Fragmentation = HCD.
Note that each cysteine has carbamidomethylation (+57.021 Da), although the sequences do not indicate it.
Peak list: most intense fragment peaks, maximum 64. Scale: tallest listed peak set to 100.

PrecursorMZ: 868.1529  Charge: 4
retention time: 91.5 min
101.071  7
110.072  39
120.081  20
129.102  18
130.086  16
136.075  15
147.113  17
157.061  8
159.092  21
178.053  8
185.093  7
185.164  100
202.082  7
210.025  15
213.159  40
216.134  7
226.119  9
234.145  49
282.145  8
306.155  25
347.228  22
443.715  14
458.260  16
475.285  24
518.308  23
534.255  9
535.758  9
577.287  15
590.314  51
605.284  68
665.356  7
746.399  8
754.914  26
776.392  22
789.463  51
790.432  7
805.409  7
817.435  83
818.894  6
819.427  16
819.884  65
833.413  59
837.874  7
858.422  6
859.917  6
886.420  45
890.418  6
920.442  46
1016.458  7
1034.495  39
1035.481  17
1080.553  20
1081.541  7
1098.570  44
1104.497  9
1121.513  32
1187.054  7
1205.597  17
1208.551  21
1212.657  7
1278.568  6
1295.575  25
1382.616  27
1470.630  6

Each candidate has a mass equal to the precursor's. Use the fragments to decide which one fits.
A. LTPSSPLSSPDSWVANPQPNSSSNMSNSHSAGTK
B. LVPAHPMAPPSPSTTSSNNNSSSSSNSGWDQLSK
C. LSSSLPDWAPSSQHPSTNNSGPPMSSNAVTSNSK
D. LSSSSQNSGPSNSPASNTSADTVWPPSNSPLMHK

The answer is B, LVPAHPMAPPSPSTTSSNNNSSSSSNSGWDQLSK. The number of matched b and y ions is 1 for A, 19 for B, 6 for C and 1 for D.

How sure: confident
Ion assignments:
147.11  y1+
234.15  y2+
347.23  y3+
475.29  y4+
590.31  y5+
776.39  y6+
833.41  y7+
920.44  y8+
1034.50  y9+
1121.51  y10+
1208.55  y11+
1295.58  y12+
1382.62  y13+
1278.57  y25++
213.16  b2+
518.31  b5+
746.40  b7+
817.44  b8+
1098.57  b11+
129.10  y1-H2O+
130.09  y1-NH3+
216.13  y2-H2O+
458.26  y4-NH3+
1104.50  y10-NH3+
1080.55  b11-H2O+
1035.48  b21-H2O++
185.16  a2+
185.09  internal PS
202.08  internal SN
282.15  internal PPS
306.16  internal PAH
605.28  internal PAHPMA
101.07  imm Q
110.07  imm H
159.09  imm W